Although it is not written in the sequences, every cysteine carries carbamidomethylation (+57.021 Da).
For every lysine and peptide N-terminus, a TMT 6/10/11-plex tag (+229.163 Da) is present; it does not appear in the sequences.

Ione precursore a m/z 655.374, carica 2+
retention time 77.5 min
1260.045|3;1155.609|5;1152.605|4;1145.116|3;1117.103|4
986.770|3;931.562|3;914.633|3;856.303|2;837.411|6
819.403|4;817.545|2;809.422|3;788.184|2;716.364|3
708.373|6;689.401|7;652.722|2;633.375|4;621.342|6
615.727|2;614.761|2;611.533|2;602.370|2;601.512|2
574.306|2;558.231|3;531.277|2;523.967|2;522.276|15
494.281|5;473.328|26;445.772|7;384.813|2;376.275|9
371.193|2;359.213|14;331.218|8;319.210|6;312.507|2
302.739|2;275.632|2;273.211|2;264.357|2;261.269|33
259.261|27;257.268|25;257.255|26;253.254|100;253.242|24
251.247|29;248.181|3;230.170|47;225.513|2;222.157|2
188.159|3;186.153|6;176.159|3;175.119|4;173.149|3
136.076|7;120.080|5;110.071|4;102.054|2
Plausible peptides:
1. EYVSEPK (0.99)
Calculated mass: 1308.7331 Da; Explained intensity: 30%; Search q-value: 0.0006; Neutral mass: 1308.733 Da; Residues the ladder does not order: none
Assigned peaks:
1260.045|3 (?);1155.609|5 (?);1152.605|4 (?);1145.116|3 (?);1117.103|4 (?)
986.770|3 (?);931.562|3 (?);914.633|3 (?);856.303|2 (?);837.411|6 (b5)
819.403|4 (b5-H2O);817.545|2 (?);809.422|3 (a5);788.184|2 (?);716.364|3 (?)
708.373|6 (b4);689.401|7 (y4);652.722|2 (?);633.375|4 (?);621.342|6 (b3)
615.727|2 (?);614.761|2 (?);611.533|2 (?);602.370|2 (y3);601.512|2 (?)
574.306|2 (?);558.231|3 (?);531.277|2 (?);523.967|2 (?);522.276|15 (b2)
494.281|5 (a2);473.328|26 (y2);445.772|7 (?);384.813|2 (?);376.275|9 (y1)
371.193|2 (?);359.213|14 (b1);331.218|8 (a1);319.210|6 (?);312.507|2 (?)
302.739|2 (?);275.632|2 (?);273.211|2 (?);264.357|2 (?);261.269|33 (?)
259.261|27 (?);257.268|25 (?);257.255|26 (?);253.254|100 (?);253.242|24 (?)
251.247|29 (?);248.181|3 (?);230.170|47 (whole tag);225.513|2 (?);222.157|2 (?)
188.159|3 (?);186.153|6 (?);176.159|3 (?);175.119|4 (?);173.149|3 (?)
136.076|7 (imm(Y));120.080|5 (?);110.071|4 (?);102.054|2 (imm(E))

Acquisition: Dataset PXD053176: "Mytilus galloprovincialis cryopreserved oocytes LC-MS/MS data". The biological material was derived from Mytilus galloprovincialis. Experimental condition: material: oocytes; multiplexed conditions: seawater control, DMSO 1.5 M, ethylene glycol 1.5 M, each cryoprotectant with flash freezing or monitored slow freezing; fraction: 2. The sample was digested using trypsin. Instrument: LTQ Orbitrap Elite.